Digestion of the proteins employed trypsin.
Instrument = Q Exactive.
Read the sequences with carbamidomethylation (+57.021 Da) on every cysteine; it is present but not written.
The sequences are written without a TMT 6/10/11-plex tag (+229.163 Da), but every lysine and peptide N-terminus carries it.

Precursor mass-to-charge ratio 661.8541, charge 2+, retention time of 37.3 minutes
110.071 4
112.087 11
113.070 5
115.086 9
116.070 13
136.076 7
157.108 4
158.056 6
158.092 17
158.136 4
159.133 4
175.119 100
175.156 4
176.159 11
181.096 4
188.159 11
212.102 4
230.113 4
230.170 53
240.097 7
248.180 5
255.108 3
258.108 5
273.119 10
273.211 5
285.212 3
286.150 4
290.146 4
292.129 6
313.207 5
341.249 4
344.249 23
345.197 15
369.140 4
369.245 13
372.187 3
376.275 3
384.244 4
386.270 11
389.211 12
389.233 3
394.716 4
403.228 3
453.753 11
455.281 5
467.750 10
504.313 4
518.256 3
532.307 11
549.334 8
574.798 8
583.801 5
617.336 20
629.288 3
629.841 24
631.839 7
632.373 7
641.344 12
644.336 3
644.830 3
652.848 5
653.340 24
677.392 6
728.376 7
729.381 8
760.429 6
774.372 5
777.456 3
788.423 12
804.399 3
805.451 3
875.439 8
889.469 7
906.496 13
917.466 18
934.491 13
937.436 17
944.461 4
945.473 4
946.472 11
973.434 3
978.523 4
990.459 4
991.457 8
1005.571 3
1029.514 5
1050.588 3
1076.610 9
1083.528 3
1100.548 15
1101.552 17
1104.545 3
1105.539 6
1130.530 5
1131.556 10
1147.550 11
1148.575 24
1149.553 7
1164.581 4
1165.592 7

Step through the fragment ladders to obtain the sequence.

Precursor: m/z 661.8541; charge: 2+; neutral mass: 1321.694 Da.

The y series is read from the C-terminus and starts from water plus a proton (19.018):
y1 175.119: +156.101 = R
y2 290.146: +115.027 = D
y3 389.211: +99.065 = V
y4 518.256: +129.045 = E
y6 774.372: +256.116 = possibly Q + Q
y7 937.436: +163.064 = Y
Subtracting the last y ion from MH+: 385.26 = R with the terminal +229.16

b series, N-terminal end first, starting from the mass of a proton (1.007):
b1 386.270: +385.263 = R with the terminal +229.16
b2 549.334: +163.064 = Y
b3 677.392: +128.058 = Q
b4 805.451: +128.059 = Q
b5 934.491: +129.040 = E
Between the last b ion and the whole peptide (MH+ - H2O): 370.20 = an unresolved gap

With a calculated mass of 1321.694 Da, RYQQEVDR is the matched peptide.

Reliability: 99%
Peak identities: 112.09: imm R-NH3 | 136.08: imm Y | 157.11: y1-H2O | 158.09: y1-NH3 | 175.12: y1 | 230.17: cleaved tag | 273.12: y2-NH3 | 290.15: y2 | 372.19: y3-NH3 | 386.27: b1 | 389.21: y3 | 394.72: b4-NH3(2+) | 403.23: b4(2+) | 467.75: b5(2+) | 518.26: y4 | 532.31: b2-NH3 | 549.33: b2 | 574.80: b7(2+) | 629.29: y5-NH3 | 652.85: p-H2O(2+) | 653.34: p-NH3(2+) | 677.39: b3 | 774.37: y6 | 777.46: a4 | 788.42: b4-NH3 | 805.45: b4 | 906.50: a5 | 917.47: b5-NH3 | 934.49: b5 | 937.44: y7 | 1131.56: b7-NH3